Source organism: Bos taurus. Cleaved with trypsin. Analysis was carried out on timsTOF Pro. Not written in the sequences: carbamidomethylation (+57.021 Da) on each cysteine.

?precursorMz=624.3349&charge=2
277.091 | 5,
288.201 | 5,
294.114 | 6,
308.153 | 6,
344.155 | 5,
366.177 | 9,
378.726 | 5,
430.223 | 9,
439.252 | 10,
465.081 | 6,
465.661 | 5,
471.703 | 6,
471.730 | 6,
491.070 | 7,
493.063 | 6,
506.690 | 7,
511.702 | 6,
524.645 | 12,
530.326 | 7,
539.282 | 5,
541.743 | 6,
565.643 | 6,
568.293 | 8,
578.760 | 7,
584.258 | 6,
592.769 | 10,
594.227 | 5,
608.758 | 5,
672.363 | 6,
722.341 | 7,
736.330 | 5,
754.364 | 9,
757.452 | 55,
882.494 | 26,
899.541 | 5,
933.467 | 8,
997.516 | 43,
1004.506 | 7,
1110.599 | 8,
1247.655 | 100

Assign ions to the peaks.
y4 430.223, y6 +LE 672.363, y8 +PL 882.494, y9 +D 997.516, y10 +L 1110.599, b3 +HLD 366.177, b8 933.467, b9 +A 1004.506, prec 1247.655, LDPL internal 439.252, PLLED internal 568.293

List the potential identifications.
* HLDPLLEDAPK [99%]

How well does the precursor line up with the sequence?
The mass error is -0.4 ppm, as the calculated m/z is 624.3352.